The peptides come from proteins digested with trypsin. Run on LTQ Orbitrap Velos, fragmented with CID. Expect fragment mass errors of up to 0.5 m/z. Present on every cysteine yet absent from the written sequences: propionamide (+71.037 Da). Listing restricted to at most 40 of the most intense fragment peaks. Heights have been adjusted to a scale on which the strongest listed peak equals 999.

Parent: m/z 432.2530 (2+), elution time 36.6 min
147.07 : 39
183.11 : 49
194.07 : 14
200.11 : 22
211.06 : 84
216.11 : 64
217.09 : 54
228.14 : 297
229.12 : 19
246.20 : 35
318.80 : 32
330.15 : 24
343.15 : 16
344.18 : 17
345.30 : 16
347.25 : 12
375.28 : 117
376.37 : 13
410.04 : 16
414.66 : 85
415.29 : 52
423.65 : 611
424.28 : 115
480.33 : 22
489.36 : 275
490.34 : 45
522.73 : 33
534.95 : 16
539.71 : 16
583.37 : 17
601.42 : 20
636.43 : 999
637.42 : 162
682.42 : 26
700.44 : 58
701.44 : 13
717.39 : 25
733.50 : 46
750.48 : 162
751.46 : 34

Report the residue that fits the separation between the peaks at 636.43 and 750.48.
It works out to 114.05, which fits asparagine (N) (residue mass 114.04).

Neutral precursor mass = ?
The expression (m/z − 1.00728) × 2 evaluates to 862.491 Da.

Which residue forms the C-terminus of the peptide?
Residue: lysine (K).

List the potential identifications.
LNFGSVVK
Reliability: near certain

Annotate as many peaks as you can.
147.07 -> y1; 246.20 -> y2; 489.36 -> y5; 636.43 -> y6; 318.80 -> y6^2; 750.48 -> y7; 228.14 -> b2; 375.28 -> b3; 717.39 -> b7; 733.50 -> y7-NH3; 211.06 -> b2-NH3; 700.44 -> b7-NH3; 200.11 -> a2; 347.25 -> a3; 423.65 -> prec-H2O^2; 376.37 -> b3 13C; 490.34 -> y5 13C; 637.42 -> y6 13C; 701.44 -> b7-NH3 13C; 751.46 -> y7 13C

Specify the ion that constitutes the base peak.
Peak at m/z 636.43, assigned y6: the last 6 residues (FGSVVK), charge 1+.

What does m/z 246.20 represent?
m/z 246.20: y2, the last 2 residues (VK), charge 1+.

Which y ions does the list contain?
y1, y2, y5, y6 and y7.